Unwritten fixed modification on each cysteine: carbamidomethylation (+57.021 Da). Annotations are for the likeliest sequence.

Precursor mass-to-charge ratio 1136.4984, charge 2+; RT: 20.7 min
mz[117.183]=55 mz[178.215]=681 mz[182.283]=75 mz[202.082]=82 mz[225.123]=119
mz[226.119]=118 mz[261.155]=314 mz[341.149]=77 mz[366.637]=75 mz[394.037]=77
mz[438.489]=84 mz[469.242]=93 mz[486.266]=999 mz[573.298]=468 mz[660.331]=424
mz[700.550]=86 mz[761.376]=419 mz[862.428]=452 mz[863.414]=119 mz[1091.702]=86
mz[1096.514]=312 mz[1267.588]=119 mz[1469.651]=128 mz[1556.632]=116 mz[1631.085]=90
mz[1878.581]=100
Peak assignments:
261.16,y_2 +NK
486.27,y_4 +PQ
573.30,y_5 +S
660.33,y_6 +S
761.38,y_7 +T
862.43,y_8 +T
1096.51,y_10 +SF
1267.59,y_12 +GN
1469.65,y_14 +DS
469.24,y_4-NH3
225.12,b_2-H2O
202.08,int. NS
226.12,int. PQ
Matches:
- ELNSGNTSDSGNSFTTSSPQNK	very likely, 90%
Elemental formula: C90H142N28O41
Precursor mass error: -2.9 ppm
Explained intensity: 70%
Backbone bonds with an ion: 9 of 21
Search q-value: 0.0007
Neutral mass: 2270.982 Da
Order not shown by the fragments: E1-S8, D9-S10, G11-N12, S13-F14, P19-Q20, N21-K22

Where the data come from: Experimental condition: run type: standard; material: synthetic tryptic peptide pool. Spectra from Orbitrap Fusion ETD, fragmentation method HCD. Origin: chemical peptide synthesis.